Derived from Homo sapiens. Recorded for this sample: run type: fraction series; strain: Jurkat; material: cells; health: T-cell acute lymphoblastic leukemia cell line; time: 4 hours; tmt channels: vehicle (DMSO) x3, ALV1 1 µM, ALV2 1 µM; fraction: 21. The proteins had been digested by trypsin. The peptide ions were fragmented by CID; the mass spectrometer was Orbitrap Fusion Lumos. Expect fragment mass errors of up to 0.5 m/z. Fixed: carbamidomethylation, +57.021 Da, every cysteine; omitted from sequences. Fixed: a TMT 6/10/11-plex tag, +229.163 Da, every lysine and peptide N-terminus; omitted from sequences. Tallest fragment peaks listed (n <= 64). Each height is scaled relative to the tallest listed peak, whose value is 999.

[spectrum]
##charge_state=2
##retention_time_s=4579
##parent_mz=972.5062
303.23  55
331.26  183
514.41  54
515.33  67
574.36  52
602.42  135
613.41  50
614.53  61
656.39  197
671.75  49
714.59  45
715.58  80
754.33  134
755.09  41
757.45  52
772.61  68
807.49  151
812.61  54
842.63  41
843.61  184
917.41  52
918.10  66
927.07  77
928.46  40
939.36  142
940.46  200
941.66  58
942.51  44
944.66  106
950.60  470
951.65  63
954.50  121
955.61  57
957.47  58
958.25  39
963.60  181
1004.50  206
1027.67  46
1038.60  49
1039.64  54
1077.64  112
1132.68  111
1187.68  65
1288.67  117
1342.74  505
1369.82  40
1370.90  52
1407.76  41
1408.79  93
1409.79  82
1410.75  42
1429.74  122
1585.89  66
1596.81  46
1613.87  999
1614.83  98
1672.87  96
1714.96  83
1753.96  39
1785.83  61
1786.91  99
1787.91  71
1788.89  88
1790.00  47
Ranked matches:
* TPSSPLQSCTPSLSPR (99%)
Mods: only the fixed ones
Elemental formula: C79[13C]4H139N22[15N]O28S
Calculated monoisotopic mass: 1942.9985 Da
Precursor mass error: -0.3 ppm
Backbone bonds with an ion: 10 of 15
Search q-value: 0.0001
Source protein: Adrenocortical dysplasia protein homolog (ACD, Q96AP0)
Protein's organism: Homo sapiens
Neutral mass: 1942.998 Da
What each peak is:
656.39 y6+
757.45 y7+
917.41 y8+
1004.50 y9+
1132.68 y10+
1342.74 y12+
1429.74 y13+
715.58 y13++
1613.87 y15+
807.49 y15++
331.26 b1+
515.33 b3+
602.42 b4+
812.61 b6+
940.46 b7+
1027.67 b8+
1187.68 b9+
1288.67 b10+
1585.89 b13+
1672.87 b14+
1596.81 y15-NH3+
303.23 a1+
574.36 a4+
963.60 prec-H2O++
1614.83 y15+ isotope